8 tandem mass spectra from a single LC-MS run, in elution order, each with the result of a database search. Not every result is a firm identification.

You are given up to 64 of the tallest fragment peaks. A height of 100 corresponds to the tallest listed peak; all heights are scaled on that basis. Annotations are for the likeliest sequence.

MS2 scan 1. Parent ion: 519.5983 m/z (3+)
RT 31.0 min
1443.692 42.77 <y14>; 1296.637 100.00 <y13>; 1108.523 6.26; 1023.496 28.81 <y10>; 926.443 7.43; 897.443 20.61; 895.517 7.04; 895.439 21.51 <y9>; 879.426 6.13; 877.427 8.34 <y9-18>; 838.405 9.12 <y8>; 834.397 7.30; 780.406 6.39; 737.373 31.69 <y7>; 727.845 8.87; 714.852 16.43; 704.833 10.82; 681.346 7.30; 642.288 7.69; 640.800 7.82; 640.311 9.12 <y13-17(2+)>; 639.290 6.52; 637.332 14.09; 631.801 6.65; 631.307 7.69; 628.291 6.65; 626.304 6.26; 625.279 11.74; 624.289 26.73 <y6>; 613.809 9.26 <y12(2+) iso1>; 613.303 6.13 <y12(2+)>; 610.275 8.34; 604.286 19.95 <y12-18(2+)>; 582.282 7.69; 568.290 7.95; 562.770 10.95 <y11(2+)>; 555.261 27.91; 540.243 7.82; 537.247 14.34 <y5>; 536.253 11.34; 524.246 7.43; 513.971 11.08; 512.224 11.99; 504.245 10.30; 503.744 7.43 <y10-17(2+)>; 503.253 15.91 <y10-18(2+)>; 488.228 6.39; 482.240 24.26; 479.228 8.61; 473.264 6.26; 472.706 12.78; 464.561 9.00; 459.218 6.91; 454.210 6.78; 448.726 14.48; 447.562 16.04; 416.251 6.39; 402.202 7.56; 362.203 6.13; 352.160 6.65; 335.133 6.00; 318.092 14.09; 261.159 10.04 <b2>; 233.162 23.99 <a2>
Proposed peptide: IFATTQGTLSHAN(-17.03)GR - 70%; alternatively something else - 30%

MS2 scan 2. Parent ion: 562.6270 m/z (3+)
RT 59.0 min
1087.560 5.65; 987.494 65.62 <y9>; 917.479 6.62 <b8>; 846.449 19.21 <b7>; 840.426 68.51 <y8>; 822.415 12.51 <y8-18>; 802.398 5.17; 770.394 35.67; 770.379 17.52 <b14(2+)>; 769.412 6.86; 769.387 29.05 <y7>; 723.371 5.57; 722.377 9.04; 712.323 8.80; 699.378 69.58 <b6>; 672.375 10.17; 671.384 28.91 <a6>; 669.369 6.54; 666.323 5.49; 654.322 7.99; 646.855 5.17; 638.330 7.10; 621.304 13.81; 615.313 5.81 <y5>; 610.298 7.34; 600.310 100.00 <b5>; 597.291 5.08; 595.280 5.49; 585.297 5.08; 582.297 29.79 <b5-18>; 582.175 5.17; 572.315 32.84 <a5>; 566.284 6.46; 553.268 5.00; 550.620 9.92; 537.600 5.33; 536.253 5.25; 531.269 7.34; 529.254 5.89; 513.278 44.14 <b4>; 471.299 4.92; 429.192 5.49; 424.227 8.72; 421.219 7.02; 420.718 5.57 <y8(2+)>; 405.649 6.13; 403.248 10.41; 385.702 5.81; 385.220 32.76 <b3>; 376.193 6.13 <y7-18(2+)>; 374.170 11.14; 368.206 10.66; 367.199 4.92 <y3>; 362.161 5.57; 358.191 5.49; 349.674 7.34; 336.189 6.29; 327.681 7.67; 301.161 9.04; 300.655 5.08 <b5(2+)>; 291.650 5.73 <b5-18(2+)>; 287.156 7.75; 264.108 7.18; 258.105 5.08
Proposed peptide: REVQSVFAAT(-18.01)TFGYK - 80%; alternatively REVQSVFAATT(-18.01)FGYK - 5%

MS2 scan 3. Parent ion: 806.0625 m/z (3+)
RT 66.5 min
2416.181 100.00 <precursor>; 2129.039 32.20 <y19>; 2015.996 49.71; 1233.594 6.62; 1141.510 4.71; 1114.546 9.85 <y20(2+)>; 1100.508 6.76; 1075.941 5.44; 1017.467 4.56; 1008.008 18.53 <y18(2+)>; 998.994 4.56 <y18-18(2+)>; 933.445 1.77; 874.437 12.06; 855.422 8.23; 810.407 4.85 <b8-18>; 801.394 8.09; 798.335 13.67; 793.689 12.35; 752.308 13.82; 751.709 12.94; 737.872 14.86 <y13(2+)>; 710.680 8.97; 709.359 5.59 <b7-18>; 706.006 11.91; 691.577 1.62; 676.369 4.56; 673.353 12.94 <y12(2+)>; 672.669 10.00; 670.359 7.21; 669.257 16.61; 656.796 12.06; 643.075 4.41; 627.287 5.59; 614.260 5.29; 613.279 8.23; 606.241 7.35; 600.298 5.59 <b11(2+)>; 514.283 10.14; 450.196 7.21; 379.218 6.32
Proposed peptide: STVNPN(+0.98)LTNEKITGFEAGYGFR - 45%; alternatively STVNPNLTN(+0.98)EKITGFEAGYGFR - 30%; alternatively something else - 25%

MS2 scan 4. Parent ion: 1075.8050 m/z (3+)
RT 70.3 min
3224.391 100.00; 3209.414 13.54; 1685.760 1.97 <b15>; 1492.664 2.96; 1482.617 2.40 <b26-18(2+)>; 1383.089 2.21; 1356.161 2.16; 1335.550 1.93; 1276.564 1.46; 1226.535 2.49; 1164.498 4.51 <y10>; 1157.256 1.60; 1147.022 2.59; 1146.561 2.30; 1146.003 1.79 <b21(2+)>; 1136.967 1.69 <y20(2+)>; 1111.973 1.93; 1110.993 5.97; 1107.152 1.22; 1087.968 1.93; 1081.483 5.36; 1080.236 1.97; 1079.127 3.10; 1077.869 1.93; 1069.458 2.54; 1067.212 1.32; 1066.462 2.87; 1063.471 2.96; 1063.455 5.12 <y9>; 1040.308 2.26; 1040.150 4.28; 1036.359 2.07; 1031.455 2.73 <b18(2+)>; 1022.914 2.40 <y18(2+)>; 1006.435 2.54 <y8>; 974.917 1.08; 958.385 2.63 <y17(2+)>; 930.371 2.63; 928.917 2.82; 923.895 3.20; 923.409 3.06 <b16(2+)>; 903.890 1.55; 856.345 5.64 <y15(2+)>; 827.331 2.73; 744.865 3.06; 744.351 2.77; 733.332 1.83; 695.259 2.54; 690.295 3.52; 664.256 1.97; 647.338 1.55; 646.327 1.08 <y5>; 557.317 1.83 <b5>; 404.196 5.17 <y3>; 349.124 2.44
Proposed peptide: VLNMVHQMDLEGFGNC(+57.02)TN(+0.98)TGAC(+57.02)EIEC(+57.02)PK - 60%; alternatively VLNMVHQMDLEGFGNC(+57.02)TNTGAC(+57.02)EIEC(+57.02)PK via the M+1 peak - 15%; alternatively VLNMVHQMDLEGFGN(+0.98)C(+57.02)TNTGAC(+57.02)EIEC(+57.02)PK - 10%; alternatively something else - 15%

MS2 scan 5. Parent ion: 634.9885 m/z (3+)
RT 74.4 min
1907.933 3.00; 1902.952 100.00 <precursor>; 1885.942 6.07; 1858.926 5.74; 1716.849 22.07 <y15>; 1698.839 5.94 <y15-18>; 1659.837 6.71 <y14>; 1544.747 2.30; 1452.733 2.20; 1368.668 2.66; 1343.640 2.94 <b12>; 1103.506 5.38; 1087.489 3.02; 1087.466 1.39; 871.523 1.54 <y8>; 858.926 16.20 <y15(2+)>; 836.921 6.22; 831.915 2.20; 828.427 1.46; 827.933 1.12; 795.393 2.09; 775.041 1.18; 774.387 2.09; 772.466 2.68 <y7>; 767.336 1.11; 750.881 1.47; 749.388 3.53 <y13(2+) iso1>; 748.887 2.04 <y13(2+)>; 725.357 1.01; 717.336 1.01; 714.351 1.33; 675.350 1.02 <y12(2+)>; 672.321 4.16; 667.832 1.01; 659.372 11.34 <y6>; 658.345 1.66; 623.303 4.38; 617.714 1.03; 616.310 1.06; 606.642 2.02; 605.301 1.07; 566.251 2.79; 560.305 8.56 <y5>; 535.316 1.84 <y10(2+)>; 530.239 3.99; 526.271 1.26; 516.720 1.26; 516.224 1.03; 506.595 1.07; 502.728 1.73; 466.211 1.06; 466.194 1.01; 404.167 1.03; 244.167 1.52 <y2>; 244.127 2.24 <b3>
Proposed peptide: SVGYFIEPTVIVTTNPK with a calcium ion in place of two protons (+37.947 Da) (unlocalised) - 90%

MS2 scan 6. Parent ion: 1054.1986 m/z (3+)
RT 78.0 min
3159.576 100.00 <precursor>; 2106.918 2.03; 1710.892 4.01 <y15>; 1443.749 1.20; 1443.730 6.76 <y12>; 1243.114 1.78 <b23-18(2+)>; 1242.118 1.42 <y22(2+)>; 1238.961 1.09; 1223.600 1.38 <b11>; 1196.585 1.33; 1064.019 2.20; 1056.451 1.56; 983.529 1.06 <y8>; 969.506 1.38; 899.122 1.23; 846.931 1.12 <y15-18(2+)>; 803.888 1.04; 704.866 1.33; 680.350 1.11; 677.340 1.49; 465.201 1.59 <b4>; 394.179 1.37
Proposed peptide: TYEAIVKGETMPEPGLPESFNVLMHELK via the M+1 peak - 60%; alternatively something else - 40%

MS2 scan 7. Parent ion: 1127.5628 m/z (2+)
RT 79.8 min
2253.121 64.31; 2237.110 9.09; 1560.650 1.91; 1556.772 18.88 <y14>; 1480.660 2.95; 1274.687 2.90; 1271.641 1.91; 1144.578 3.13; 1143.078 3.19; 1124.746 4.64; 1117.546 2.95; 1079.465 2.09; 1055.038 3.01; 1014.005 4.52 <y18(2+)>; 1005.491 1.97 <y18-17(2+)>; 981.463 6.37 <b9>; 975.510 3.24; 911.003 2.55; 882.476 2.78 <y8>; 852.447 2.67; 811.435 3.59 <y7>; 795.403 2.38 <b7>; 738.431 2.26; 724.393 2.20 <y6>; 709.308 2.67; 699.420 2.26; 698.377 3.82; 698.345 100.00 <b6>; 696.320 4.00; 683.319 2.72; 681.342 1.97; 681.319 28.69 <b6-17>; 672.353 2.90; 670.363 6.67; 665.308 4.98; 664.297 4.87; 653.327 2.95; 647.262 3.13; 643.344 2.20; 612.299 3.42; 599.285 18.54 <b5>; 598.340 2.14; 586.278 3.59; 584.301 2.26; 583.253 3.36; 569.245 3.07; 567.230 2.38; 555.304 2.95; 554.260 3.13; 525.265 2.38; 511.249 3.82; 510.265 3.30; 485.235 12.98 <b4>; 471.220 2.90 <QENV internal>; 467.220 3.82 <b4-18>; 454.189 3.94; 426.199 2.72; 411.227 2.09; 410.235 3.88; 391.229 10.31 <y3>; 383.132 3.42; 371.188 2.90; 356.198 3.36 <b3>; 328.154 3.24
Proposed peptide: NLQENVPGEFPFASGLYPFK - 99%

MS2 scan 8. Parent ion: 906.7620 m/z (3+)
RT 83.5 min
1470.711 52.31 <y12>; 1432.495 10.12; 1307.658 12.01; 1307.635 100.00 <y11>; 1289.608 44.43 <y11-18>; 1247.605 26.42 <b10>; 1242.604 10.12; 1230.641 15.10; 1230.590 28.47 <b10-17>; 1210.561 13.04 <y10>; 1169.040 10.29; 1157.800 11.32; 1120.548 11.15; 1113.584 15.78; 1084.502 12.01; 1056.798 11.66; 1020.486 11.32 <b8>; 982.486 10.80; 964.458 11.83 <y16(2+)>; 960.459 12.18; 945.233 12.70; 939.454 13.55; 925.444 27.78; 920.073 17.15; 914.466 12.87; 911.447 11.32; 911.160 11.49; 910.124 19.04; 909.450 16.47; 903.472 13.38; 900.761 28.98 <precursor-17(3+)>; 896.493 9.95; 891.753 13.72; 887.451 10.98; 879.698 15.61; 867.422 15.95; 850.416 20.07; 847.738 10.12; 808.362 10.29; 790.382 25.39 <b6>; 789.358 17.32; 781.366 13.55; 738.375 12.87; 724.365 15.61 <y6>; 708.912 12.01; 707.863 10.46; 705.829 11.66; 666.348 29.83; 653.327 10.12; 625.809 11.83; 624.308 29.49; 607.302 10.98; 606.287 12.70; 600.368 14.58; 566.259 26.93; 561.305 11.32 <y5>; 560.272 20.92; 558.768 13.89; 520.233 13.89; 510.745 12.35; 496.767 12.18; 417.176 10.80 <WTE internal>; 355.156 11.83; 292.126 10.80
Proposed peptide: LYAQQWTEVQYPQETQYDLTGR via the M+1 peak - 65%; alternatively something else - 35%

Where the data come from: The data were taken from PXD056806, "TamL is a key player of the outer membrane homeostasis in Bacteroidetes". The origin of the sample is Flavobacterium johnsoniae. The sample: medium: CYE medium. Digestion was done with trypsin. Instrument = timsTOF Pro.